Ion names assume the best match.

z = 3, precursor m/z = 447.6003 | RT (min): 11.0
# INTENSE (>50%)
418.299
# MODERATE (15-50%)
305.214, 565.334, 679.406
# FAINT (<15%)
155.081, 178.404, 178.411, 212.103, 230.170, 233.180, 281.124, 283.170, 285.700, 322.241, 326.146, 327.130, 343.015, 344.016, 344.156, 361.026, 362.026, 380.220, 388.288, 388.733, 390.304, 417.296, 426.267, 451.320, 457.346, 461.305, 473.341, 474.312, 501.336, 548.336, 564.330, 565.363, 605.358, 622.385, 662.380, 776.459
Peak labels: b1 at 418.299 | b2 at 565.334 | intact tag at 305.214 | y4 at 679.406 | y3 at 622.385 | y1 at 451.320 | b2-CH4SO at 501.336 | a1 at 390.304 | y5 at 776.459 | y2 at 565.363 | internal PGG at 212.103 | y5^2+ at 388.733 | internal PG at 155.081 | internal PGGN at 326.146 | y2-NH3 at 548.336 | y3-NH3 at 605.358 | precursor-CH4SO^3+ at 426.267 | y5-NH3^2+ at 380.220
Ranking:
- (tmtpro)-LM(ox)PGGNK(tmtpro): 99%
Chemical formula: C46[13C]14H103N11[15N]4O16S
Mass error: +0.9 ppm
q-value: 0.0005
From protein: 6-phosphogluconate dehydrogenase, decarboxylating (PGD, P52209)
Location: 141-147
Species: Homo sapiens
Measured neutral mass: 1339.779 Da
Cleavage: one end was not made by the enzyme
Order taken from the database: none

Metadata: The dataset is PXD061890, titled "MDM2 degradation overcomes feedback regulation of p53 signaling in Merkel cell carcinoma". Sample origin: Homo sapiens. Protease used: trypsin. These are HCD spectra acquired on Orbitrap Fusion Lumos.